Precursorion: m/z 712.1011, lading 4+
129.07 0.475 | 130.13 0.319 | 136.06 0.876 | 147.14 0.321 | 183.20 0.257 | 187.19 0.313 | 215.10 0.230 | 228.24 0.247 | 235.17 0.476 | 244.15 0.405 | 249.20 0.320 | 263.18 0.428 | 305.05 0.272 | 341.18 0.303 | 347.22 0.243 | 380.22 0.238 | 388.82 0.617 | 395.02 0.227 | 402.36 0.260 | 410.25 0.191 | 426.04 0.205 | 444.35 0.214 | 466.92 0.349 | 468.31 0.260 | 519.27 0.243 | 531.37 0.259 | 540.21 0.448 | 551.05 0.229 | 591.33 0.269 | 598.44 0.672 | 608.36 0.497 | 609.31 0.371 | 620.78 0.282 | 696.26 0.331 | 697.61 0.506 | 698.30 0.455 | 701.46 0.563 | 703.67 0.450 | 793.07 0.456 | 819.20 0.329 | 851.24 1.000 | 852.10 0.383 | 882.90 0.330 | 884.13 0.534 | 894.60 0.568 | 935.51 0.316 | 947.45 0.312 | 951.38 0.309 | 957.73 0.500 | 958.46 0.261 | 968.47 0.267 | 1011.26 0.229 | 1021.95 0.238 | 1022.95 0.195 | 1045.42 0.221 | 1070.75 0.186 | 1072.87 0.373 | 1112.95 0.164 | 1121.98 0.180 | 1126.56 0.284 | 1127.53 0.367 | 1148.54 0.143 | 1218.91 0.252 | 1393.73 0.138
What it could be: {"QRHEGPVQFEEDPFGLDKFLEEAK": 0.90}
Mods: none
Formula: C128H189N33O41
Precursor error: +1.2 ppm
Backbone bonds with an ion: 9 of 23
Order taken from the database: Q1-E4, P6-V7, E11-D12, P13-E21, E22-A23
Peak identities: {"129.07": "y1-H2O", "147.14": "y1", "305.05": "b5++", "347.22": "y3", "466.92": "b8++", "540.21": "b9++", "551.05": "b4", "591.33": "b5-NH3", "608.36": "b5", "697.61": "y12++", "819.20": "y14++", "884.13": "y15++", "957.73": "y16++", "1021.95": "y17++", "1148.54": "y20++", "1393.73": "y12"}

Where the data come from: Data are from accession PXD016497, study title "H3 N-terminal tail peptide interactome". The sample was taken from Xenopus laevis. Recorded for this sample: material: egg extract; extract: biotinylated H3.3 N-terminal tail peptide pull-down, streptavidin beads. Enzymatic digestion was performed using trypsin. Instrument: Orbitrap Fusion (fragmentation by HCD). Fragment tolerance: 0.5 m/z.